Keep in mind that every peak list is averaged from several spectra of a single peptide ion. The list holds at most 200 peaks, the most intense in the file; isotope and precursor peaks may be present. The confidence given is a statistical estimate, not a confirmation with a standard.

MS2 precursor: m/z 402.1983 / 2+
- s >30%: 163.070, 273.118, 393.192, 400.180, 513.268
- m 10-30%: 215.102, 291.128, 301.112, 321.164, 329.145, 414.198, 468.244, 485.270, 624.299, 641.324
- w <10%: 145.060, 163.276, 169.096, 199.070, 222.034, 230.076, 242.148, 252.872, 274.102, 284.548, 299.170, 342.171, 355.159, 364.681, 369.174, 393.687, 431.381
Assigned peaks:
163.07,y2 +SG
291.13,y3 +Q
215.10,b2 +VD
329.15,b3 +N
400.18,b4 +A
513.27,b5 +L
641.32,b6 +Q
145.06,y2-18
273.12,y3-18
274.10,y3-17
624.30,b6-17
485.27,a5
393.19,precursor-18^2
393.69,precursor-17^2
230.08,int. DN
242.15,int. LQ
299.17,int. NAL
301.11,int. DNA
414.20,int. DNAL
Suggested sequence: VDNALQSG 99%
Modifications: none | Formula: C32H54N10O14 | Theoretical neutral mass: 802.3821 Da | Matched intensity: 82% | Cleavages seen: 5 of 7

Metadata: Precursors were fragmented using HCD.